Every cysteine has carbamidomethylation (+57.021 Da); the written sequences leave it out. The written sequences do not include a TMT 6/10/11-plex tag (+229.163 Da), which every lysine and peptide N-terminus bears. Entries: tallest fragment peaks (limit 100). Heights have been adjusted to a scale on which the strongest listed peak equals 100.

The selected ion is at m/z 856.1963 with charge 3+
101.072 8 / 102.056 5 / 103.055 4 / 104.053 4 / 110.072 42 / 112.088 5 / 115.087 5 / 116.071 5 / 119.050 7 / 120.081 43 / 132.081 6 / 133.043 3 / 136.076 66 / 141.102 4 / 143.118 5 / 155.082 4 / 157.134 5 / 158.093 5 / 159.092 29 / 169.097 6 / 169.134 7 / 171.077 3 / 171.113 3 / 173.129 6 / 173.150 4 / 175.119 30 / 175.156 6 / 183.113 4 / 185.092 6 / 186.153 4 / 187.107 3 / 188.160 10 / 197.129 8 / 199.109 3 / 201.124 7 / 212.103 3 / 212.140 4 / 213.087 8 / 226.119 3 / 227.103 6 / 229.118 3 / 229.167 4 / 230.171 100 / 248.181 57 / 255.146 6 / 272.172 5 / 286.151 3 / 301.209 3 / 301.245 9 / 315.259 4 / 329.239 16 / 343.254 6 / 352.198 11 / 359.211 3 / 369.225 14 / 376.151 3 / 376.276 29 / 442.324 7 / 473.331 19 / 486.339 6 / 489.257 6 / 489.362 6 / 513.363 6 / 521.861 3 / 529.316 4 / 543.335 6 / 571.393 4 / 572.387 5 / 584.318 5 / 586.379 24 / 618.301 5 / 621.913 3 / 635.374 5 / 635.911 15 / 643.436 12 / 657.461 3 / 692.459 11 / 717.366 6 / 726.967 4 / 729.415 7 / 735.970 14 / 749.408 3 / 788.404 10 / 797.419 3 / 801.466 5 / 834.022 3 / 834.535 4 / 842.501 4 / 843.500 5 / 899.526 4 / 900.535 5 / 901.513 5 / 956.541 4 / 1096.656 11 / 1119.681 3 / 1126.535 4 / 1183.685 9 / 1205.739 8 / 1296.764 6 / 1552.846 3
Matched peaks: 175.119 y(1) +R | 272.172 y(2) +P | 369.225 y(3) +P | 801.466 y(7) | 900.535 y(8) +V | 1096.656 y(10) +PV | 1183.685 y(11) +S | 1296.764 y(12) +L | 1119.681 y(19)²⁺ | 329.239 b(1) +V | 442.324 b(2) +I | 513.363 b(3) +A | 486.339 b(5)²⁺ +TK | 521.861 b(6)²⁺ +A | 586.379 b(7)²⁺ +E | 635.911 b(8)²⁺ +V | 692.459 b(9)²⁺ +L | 735.970 b(10)²⁺ +S | 834.022 b(12)²⁺ +PV | 158.093 y(1)-NH3 | 255.146 y(2)-NH3 | 352.198 y(3)-NH3 | 726.967 b(10)-H2O²⁺ | 301.245 a(1) | 643.436 int(IATK) | 102.056 imm. E | 112.088 imm. R-NH3 | 120.081 imm. F | 230.171 cleaved tag
Peptide: VIATKAEVLSPVVSVFVPPR
Reliability: confident, 99%
Other possibilities: none
PTMs: only the fixed ones | Formula: C115[13C]8H206N26[15N]2O30 | Theoretical neutral mass: 2565.5664 Da | Mass error: +0.3 ppm | Explained intensity: 41% | Bond coverage: 14 of 19 | From protein: Ig mu chain C region (G5E513) | Neutral mass: 2565.567 Da

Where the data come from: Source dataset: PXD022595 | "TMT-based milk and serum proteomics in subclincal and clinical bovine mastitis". Species of origin: Bos taurus. Conditions of this sample: material: serum. The peptides come from proteins digested with trypsin. The instrument in this experiment was Q Exactive.